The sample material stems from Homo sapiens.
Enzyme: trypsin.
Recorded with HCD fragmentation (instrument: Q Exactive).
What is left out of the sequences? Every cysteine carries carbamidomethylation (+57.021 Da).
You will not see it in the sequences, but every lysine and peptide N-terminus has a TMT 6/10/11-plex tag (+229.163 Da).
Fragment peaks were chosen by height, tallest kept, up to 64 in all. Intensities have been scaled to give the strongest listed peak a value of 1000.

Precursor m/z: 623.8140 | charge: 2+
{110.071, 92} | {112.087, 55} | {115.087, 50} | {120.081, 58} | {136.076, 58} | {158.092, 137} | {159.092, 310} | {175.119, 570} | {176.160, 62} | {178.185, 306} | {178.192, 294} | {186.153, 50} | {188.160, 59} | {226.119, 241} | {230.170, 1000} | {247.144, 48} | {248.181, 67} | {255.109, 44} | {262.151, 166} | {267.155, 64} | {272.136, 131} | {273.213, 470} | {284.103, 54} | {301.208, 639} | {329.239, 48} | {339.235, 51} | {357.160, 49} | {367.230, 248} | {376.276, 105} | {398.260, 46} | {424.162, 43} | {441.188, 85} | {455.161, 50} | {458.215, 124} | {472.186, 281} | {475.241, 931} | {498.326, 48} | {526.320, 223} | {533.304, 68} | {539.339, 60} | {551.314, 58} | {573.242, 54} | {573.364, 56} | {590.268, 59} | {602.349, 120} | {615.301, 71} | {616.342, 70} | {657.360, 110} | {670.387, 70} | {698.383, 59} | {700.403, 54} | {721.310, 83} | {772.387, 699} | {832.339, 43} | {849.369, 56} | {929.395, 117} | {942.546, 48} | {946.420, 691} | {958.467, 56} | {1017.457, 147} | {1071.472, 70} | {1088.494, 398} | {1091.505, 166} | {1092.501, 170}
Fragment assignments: 230.170 (whole tag); 475.241 (y3); 772.387 (b5); 946.420 (y7); 301.208 (b1); 175.119 (y1); 273.213 (a1); 159.092 (immonium W); 472.186 (PQMD internal); 226.119 (PQ internal); 526.320 (b3); 158.092 (y1-NH3); 272.136 (y2-NH3); 458.215 (y3-NH3); 929.395 (y7-NH3); 657.360 (b4); 721.310 (y5); 615.301 (parent-NH3²⁺); 590.268 (y4); 958.467 (b6); 849.369 (y6); 112.087 (immonium R-NH3); 573.242 (y4-NH3); 357.160 (PQM internal); 498.326 (a3); 398.260 (b2); 832.339 (y6-NH3)
Best candidate: APQMDWNR [firm, 99%]
Mods: only the fixed ones; Calculated monoisotopic mass: 1245.6127 Da; Intensity explained: 66%; Bond coverage: 7 of 7; Protein: Na(+)/H(+) exchange regulatory cofactor NHE-RF2 (NHERF2, Q15599); Residues the ladder does not order: none